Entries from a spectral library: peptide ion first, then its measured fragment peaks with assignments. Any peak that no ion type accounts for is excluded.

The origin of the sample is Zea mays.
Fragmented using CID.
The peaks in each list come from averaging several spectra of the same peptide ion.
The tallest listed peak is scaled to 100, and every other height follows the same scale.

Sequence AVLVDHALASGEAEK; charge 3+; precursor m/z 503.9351
324.125 5 internal-DHA
347.187 6 y3
352.156 7 internal-VDH
423.190 7 internal-VDHA
437.205 5 internal-DHAL
465.238 9 internal-LVDH
506.749 14 y10²⁺
533.248 9 y5
555.255 5 y11-H2O²⁺
564.260 24 y11²⁺
604.789 7 y12-H2O²⁺
613.795 28 y12²⁺
620.278 20 y6
661.329 11 y13-H2O²⁺
670.336 100 y13²⁺
691.316 30 y7
706.379 4 b7
719.869 10 y14²⁺
804.398 32 y8
857.426 4 y9-H2O
875.434 30 y9
1012.493 6 y10
1127.516 7 y11
Match probability: 99%